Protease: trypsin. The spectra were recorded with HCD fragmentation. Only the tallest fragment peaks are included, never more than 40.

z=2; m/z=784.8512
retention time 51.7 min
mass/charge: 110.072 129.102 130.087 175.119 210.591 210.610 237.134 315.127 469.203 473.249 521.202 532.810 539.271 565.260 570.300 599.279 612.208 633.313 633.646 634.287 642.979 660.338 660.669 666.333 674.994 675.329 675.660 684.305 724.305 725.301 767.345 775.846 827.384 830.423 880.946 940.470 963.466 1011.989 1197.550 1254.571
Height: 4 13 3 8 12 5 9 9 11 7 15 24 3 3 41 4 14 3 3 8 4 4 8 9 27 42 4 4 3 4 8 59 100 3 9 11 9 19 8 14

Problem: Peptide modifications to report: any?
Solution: Yes. Mods: carbamidomethylation on C6 and carbamidomethylation on C9.

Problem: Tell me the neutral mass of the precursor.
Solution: 1567.688 Da, which is the difference m/z − 1.00728 multiplied by 2.

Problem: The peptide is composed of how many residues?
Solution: Residue count: 14.

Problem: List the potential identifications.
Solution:
1) QGEGPC[+57.0215]LPC[+57.0215]PPNSR, probability 99%

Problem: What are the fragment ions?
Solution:
175.12,y1
473.25,y4
570.30,y5
827.38,y7
940.47,y8
1197.55,y10
599.28,y10^2
1254.57,y11
315.13,b3
469.20,b5
612.21,b6-NH3
724.31,b7-H2O
775.85,p-H2O^2

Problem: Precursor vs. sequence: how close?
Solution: Since the calculated m/z is 784.8508, the error works out to +0.4 ppm.

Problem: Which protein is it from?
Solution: Ephrin type-B receptor 3 (EPHB3, P54753), residues 296 to 309.